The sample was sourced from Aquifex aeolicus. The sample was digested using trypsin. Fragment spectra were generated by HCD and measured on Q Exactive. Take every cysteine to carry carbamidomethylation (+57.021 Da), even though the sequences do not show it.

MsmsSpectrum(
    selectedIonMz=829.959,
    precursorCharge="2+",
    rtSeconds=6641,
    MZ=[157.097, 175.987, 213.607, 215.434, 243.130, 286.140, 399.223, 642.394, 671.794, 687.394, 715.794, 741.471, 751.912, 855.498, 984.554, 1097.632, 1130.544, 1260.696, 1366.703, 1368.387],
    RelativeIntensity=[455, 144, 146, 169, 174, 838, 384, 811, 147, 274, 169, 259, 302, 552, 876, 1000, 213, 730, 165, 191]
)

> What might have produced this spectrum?
GVELYLENVPLREK
Reliability: 99%

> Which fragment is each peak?
157.097 is b2 | 286.140 is b3 | 399.223 is b4 | 642.394 is y5 | 687.394 is y11²⁺ | 741.471 is y6 | 751.912 is y12²⁺ | 855.498 is y7 | 984.554 is y8 | 1097.632 is y9 | 1260.696 is y10

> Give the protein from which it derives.
Phosphoribosylformylglycinamidine synthase subunit PurL (purL, O67691), residues 280 to 293.

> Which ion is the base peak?
Ion y9 is the peak at m/z 1097.632: the last 9 residues (LENVPLREK), charge 1+.